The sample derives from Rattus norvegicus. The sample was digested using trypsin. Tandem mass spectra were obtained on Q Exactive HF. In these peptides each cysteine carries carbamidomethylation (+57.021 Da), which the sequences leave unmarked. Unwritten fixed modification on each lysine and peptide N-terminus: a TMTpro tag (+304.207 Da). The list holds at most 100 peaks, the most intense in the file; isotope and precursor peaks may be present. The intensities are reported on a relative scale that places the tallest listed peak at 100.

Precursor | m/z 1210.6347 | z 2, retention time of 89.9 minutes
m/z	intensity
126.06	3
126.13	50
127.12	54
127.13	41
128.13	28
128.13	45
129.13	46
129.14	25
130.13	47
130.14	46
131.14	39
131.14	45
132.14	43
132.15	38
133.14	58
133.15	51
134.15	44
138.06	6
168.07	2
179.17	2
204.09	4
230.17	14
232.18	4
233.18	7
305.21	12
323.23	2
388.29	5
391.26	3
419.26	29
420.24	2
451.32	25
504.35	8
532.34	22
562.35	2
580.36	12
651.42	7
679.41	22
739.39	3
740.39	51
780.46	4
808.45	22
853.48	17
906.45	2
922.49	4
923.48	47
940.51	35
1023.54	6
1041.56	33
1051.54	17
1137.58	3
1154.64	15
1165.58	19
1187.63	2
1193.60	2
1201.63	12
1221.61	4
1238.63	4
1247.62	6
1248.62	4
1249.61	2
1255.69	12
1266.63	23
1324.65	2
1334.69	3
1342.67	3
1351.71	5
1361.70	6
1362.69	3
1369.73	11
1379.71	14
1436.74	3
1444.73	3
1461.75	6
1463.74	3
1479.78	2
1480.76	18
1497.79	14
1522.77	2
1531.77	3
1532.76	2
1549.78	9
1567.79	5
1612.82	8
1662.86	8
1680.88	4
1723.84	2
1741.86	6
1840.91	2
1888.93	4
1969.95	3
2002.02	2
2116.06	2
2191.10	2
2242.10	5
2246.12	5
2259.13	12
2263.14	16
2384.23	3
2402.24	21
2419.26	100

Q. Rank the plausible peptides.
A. NLFEDQNTLTSICEK 99%

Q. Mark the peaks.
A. 133.14 -> tag reporter, 127.12 -> tag reporter, 740.39 -> y3, 133.15 -> tag reporter, 126.13 -> tag reporter, 130.13 -> tag reporter, 923.48 -> b5, 130.14 -> tag reporter, 129.13 -> tag reporter, 128.13 -> tag reporter, 131.14 -> tag reporter, 134.15 -> tag reporter, 132.14 -> tag reporter, 127.13 -> tag reporter, 131.14 -> tag reporter, 132.15 -> tag reporter, 940.51 -> y5, 1041.56 -> y6, 419.26 -> b1, 128.13 -> tag reporter, 451.32 -> y1, 129.14 -> tag reporter, 1266.63 -> b8, 808.45 -> b4, 679.41 -> b3, 532.34 -> b2, 1165.58 -> b7, 1480.76 -> b10, 1051.54 -> b6, 853.48 -> y4, 1154.64 -> y7, 1379.71 -> b9, 1497.79 -> y10, 1255.69 -> y8, 580.36 -> y2, 305.21 -> cleaved tag, 1201.63 -> parent-H2O++, 1369.73 -> y9, 1549.78 -> b11-H2O, 1662.86 -> b12-H2O, 1612.82 -> y11, 504.35 -> a2, 651.42 -> a3, 1023.54 -> y6-H2O, 1741.86 -> y12, 1361.70 -> b9-H2O, 1351.71 -> y9-H2O, 1567.79 -> b11, 1888.93 -> y13, 1680.88 -> b12, 780.46 -> a4, 1238.63 -> a8, 1137.58 -> a7, 391.26 -> a1, 1362.69 -> b9-NH3, 1463.74 -> b10-NH3, 1969.95 -> b14, 1479.78 -> y10-H2O, 2002.02 -> y14, 1840.91 -> b13, 1723.84 -> y12-H2O, 562.35 -> y2-H2O, 906.45 -> b5-NH3